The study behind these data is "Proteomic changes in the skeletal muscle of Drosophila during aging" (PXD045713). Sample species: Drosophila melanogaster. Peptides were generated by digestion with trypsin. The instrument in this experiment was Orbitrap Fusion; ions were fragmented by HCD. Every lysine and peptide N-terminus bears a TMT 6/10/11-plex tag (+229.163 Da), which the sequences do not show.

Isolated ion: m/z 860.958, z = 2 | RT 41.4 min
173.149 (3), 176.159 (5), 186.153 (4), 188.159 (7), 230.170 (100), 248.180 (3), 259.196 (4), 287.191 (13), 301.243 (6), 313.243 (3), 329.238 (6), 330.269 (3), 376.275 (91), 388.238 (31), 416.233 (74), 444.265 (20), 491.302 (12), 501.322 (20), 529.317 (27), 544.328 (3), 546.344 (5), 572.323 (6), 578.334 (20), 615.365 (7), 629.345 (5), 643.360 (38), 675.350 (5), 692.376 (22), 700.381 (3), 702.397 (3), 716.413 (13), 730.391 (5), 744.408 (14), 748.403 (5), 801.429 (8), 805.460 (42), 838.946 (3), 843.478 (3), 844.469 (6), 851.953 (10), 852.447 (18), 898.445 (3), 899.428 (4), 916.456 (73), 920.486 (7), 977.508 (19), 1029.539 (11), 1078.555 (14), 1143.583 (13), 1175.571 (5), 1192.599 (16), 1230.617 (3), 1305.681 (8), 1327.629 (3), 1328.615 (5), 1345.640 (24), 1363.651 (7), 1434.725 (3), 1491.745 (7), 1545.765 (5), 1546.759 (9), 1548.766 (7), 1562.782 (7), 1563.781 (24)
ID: GEINTGDLNSDK
Match confidence: firm, 99%
Other candidates: none in contention
Monoisotopic mass: 1719.9045 Da
From protein: NADP-retinol dehydrogenase (CG30491;CG30495, Q7JUS1)
Neutral mass: 1719.901 Da
Residues the ladder does not order: none
Explained peaks:
173.149 3 ?
176.159 5 ?
186.153 4 ?
188.159 7 ?
230.170 100 cleaved tag
248.180 3 ?
259.196 4 a1+
287.191 13 b1+
301.243 6 ?
313.243 3 ?
329.238 6 ?
330.269 3 ?
376.275 91 y1+
388.238 31 a2+
416.233 74 b2+
444.265 20 ?
491.302 12 y2+
501.322 20 a3+
529.317 27 b3+
544.328 3 ?
546.344 5 ?
572.323 6 ?
578.334 20 y3+
615.365 7 a4+
629.345 5 ?
643.360 38 b4+
675.350 5 y4-NH3+
692.376 22 y4+
700.381 3 ?
702.397 3 ?
716.413 13 a5+
730.391 5 ?
744.408 14 b5+
748.403 5 ?
801.429 8 b6+
805.460 42 y5+
838.946 3 ?
843.478 3 ?
844.469 6 ?
851.953 10 parent-H2O++
852.447 18 parent-NH3++
898.445 3 b7-H2O+
899.428 4 b7-NH3+
916.456 73 b7+
920.486 7 y6+
977.508 19 y7+
1029.539 11 b8+
1078.555 14 y8+
1143.583 13 b9+
1175.571 5 y9-NH3+
1192.599 16 y9+
1230.617 3 b10+
1305.681 8 y10+
1327.629 3 b11-H2O+
1328.615 5 b11-NH3+
1345.640 24 b11+
1363.651 7 ?
1434.725 3 y11+
1491.745 7 ?
1545.765 5 ?
1546.759 9 ?
1548.766 7 ?
1562.782 7 ?
1563.781 24 ?